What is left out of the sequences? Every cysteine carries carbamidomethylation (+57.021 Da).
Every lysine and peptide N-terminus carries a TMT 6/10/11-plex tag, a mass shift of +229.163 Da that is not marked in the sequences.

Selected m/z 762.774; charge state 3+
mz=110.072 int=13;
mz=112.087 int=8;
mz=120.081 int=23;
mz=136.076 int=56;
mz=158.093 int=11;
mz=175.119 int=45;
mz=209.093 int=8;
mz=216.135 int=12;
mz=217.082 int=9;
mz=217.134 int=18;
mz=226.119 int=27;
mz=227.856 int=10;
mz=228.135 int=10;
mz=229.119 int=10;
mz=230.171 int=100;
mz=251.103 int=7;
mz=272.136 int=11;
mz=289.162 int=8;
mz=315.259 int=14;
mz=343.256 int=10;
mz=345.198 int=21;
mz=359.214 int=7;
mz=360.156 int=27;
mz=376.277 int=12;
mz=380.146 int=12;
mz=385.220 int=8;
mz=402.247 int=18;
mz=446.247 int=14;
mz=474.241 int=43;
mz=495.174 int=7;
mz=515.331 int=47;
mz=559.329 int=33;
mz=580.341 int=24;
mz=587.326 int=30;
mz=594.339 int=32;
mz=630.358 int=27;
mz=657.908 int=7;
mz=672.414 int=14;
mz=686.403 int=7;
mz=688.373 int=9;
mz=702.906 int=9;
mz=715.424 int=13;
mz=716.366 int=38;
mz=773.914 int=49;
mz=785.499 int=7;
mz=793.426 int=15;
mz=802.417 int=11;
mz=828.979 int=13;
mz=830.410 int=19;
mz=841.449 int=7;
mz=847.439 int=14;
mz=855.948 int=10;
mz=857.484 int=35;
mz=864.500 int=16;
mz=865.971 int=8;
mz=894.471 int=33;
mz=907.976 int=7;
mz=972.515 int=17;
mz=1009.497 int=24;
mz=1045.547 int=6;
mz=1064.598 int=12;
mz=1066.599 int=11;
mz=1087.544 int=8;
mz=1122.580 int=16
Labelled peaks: 175.119 [y1+ +R], 402.247 [y3+ +NL], 630.358 [y5+ +VE], 857.484 [y8+ +GLG], 972.515 [y9+ +D], 1087.544 [y10+ +D], 864.500 [y14++], 343.256 [b1+ +I], 559.329 [b3+ +TD], 672.414 [b4+ +I], 785.499 [b5+ +I], 657.908 [b8++ +GKD], 715.424 [b9++ +D], 828.979 [b12++ +GLG], 158.093 [y1-NH3+], 385.220 [y3-NH3+], 315.259 [a1+], 228.135 [int. GLG], 112.087 [Imm-R-NH3], 230.171 [intact tag]
Match: ITDIIGKDDGLGVENLR
Estimated confidence: very high, 98%
Modified residues: only the fixed ones | Calculated monoisotopic mass: 2285.2997 Da | Share of listed intensity explained: 34% | Backbone bonds with an ion: 10 of 16 | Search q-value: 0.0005 | From protein: Acetyl-CoA carboxylase, isoform A (Acc, A1Z784) | Residues: 1913-1929 | Stretches of unproven order: T2-D3, G6-K7, G10-G12, V13-E14, N15-L16

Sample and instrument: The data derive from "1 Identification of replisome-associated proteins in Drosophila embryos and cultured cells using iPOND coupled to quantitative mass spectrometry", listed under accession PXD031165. Material from Drosophila melanogaster was analysed. Recorded for this sample: extract: iPOND streptavidin pull-down of EdU-labelled nascent chromatin; multiplexed conditions: EdU pulse and thymidine chase replicates. Protein cleavage by trypsin. Fragmentation used: HCD.